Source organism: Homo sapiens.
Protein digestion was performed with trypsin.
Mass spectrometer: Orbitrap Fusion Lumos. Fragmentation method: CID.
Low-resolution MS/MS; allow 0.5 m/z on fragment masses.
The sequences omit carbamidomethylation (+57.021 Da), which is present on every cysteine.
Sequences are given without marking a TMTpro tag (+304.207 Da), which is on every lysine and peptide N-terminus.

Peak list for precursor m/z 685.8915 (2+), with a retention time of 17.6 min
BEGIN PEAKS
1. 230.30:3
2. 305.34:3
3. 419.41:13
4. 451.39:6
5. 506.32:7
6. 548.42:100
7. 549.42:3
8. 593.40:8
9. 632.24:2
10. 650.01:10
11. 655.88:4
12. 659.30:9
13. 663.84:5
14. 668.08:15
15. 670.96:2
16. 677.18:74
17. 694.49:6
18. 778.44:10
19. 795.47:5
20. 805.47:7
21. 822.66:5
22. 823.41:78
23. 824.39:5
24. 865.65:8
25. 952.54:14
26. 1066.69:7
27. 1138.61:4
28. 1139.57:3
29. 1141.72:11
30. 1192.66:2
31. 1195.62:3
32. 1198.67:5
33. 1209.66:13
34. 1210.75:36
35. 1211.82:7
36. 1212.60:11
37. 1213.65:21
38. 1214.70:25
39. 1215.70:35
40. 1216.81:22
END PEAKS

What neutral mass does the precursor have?
1369.768 Da, i.e. (m/z − 1.00728) × 2.

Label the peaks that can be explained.
y1 +K	451.39
y2 +P	548.42
y4 +TE	778.44
y5 +S	865.65
y6 +S	952.54
b1 +N	419.41
b2 +S	506.32
b3 +S	593.40
b4 +T	694.49
b5 +E	823.41
b5-H2O	805.47
a5	795.47
p-H2O 2+	677.18
y2 isotope	549.42
b5 isotope	824.39

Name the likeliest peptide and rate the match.
NSSTEPK (0.99)

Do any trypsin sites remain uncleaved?
Missed sites: 0.

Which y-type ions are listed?
y1, y2, y4, y5 and y6.